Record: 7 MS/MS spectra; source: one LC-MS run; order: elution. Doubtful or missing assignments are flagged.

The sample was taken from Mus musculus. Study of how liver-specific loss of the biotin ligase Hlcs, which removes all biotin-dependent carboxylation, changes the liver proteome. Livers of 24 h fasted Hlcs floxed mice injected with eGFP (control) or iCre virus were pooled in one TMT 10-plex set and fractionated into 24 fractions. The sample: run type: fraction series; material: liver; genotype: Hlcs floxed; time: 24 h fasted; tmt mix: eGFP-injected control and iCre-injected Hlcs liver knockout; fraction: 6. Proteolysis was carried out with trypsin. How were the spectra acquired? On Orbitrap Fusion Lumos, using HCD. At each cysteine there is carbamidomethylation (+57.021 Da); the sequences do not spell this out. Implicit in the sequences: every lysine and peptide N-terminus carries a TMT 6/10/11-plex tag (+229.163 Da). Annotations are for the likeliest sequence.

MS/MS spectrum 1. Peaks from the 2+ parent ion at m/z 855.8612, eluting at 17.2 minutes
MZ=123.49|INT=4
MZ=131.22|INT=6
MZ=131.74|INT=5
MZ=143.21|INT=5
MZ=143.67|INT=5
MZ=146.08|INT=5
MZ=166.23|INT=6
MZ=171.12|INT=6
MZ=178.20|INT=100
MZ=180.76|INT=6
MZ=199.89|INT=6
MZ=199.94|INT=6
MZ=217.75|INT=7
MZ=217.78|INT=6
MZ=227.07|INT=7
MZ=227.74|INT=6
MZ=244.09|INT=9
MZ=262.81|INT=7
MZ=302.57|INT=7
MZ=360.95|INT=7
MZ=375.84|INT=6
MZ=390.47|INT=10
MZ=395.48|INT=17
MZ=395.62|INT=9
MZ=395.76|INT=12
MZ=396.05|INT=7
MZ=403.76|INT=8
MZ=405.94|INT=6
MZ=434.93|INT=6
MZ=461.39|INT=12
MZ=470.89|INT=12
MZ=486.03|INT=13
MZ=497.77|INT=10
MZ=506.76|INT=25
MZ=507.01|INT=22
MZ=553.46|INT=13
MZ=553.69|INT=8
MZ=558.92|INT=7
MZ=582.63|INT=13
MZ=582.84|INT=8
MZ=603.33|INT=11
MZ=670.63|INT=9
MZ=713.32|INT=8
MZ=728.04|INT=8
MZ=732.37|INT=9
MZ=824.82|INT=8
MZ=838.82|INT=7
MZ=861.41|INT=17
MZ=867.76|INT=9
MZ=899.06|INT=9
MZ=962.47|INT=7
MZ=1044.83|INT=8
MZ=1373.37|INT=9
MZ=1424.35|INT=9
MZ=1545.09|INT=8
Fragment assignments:
603.33,b4
732.37,b5 +E
861.41,b6 +E
962.47,b7 +T
244.09,y2-18
Candidates:
1. NTGTEETNEEDEN | 0.75
2. other | 0.25
Neutral mass: 1709.708 Da

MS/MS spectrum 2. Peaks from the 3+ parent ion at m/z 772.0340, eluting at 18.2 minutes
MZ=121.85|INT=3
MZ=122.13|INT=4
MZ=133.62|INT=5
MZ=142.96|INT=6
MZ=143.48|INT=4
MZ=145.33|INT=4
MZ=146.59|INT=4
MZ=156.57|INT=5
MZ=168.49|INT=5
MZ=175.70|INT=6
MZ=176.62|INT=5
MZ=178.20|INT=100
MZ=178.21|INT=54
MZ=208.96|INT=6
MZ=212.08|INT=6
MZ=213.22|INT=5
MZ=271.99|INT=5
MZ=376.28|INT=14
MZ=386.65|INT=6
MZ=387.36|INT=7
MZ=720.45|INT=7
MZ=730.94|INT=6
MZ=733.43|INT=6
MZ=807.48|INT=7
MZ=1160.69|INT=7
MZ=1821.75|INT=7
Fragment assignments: no assignments
Candidates: no peptide assigned
Neutral mass: 2313.080 Da

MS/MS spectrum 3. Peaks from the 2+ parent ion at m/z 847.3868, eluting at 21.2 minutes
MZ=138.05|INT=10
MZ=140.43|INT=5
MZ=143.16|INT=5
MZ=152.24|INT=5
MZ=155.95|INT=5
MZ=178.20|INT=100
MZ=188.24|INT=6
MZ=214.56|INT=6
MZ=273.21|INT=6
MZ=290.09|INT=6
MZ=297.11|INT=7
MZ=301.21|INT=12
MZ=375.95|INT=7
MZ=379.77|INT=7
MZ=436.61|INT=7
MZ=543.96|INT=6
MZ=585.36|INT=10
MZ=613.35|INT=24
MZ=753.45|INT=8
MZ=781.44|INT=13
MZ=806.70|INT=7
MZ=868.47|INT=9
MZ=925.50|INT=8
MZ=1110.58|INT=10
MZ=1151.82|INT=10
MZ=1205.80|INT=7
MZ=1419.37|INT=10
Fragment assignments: no assignments
Candidates: unidentified
Neutral mass: 1692.759 Da

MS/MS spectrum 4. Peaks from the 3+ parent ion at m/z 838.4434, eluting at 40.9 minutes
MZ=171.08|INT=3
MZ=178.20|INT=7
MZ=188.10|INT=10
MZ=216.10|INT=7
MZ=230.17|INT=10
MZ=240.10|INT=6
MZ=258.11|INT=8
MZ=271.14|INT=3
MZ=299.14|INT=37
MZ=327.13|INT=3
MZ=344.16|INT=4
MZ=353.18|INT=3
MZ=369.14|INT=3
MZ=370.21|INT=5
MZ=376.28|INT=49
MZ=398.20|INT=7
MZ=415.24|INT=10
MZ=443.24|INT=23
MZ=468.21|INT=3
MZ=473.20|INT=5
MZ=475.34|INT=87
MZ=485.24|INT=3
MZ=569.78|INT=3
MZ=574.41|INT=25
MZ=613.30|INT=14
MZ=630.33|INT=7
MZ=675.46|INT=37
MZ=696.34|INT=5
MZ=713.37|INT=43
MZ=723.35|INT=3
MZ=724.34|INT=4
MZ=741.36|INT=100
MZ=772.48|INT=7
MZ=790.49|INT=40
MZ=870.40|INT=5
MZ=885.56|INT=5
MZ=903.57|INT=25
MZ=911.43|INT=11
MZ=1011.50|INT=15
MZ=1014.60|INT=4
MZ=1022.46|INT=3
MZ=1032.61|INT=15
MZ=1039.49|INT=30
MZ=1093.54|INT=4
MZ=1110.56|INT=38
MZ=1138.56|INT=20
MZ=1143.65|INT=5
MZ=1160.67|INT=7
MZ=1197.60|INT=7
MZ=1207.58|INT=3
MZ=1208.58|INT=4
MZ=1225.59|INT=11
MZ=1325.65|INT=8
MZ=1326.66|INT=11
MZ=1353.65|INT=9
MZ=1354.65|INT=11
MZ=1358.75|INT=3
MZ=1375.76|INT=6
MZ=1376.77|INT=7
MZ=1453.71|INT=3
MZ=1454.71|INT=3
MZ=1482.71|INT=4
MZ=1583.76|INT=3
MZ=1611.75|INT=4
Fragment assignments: no assignments
Candidates: unassigned
Neutral mass: 2512.308 Da

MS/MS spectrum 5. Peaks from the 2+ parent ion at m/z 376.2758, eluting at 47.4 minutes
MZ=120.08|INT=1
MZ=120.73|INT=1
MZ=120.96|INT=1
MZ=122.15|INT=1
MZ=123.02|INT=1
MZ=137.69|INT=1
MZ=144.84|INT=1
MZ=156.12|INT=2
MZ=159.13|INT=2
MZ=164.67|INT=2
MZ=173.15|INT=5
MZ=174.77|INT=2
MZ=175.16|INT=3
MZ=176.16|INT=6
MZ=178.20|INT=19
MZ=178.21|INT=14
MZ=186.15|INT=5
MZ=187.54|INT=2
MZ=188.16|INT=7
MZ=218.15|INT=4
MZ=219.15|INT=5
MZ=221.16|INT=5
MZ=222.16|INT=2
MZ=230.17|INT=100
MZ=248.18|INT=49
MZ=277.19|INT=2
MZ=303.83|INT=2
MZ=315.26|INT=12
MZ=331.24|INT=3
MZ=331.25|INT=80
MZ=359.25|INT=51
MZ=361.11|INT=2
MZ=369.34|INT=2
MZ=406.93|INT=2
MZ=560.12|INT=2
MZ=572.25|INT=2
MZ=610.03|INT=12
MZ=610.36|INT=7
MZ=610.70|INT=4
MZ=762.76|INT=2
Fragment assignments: no assignments
Candidates: no reliable match
Neutral mass: 750.537 Da

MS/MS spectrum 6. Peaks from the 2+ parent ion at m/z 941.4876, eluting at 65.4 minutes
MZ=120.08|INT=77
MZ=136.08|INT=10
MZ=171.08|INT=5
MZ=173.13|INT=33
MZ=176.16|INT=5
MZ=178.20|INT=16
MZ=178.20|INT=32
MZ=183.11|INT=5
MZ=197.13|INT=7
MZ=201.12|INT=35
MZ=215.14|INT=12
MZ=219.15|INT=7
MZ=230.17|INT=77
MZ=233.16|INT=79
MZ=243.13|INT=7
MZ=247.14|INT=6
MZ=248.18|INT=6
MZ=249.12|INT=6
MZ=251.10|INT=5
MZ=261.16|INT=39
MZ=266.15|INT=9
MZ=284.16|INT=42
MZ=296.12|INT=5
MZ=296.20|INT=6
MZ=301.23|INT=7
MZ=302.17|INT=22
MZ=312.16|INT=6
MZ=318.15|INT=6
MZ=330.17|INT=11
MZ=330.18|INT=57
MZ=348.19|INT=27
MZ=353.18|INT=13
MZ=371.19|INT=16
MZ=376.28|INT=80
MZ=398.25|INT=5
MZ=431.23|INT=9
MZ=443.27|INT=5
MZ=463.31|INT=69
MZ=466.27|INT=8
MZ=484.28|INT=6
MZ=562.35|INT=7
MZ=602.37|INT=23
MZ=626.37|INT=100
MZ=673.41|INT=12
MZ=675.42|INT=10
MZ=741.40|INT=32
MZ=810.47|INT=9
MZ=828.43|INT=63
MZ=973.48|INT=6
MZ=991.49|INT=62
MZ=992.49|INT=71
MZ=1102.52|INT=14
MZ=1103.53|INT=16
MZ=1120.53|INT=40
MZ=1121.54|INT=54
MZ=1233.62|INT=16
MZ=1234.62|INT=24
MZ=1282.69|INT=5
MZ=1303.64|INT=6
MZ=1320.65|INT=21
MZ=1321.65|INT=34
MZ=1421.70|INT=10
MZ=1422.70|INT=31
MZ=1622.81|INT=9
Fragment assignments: no assignments
Candidates: none found
Neutral mass: 1880.961 Da

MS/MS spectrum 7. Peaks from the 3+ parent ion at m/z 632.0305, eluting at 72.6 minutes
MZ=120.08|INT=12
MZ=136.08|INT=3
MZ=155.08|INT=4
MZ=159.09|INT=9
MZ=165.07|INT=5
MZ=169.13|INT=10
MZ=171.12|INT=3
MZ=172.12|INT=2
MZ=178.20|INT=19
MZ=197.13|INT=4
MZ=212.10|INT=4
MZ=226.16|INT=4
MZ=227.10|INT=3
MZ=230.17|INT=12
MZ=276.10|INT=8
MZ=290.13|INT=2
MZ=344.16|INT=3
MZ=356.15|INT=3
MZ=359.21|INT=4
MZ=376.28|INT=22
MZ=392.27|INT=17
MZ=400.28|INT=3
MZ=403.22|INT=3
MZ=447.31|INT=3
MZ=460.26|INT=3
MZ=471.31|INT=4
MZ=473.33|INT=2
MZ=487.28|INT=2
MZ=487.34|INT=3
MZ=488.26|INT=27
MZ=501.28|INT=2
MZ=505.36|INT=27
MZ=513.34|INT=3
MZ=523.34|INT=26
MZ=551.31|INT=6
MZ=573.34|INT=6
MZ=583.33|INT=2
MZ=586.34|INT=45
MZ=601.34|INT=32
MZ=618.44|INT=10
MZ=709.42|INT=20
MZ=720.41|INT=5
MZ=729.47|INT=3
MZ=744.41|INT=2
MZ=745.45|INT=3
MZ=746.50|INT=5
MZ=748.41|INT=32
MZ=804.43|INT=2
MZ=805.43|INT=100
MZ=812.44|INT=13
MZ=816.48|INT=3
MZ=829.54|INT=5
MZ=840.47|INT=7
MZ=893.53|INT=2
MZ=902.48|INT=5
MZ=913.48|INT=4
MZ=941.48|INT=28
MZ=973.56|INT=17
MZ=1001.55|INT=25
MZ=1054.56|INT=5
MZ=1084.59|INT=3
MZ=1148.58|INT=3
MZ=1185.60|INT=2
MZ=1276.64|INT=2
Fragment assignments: no assignments
Candidates: unknown
Neutral mass: 1893.070 Da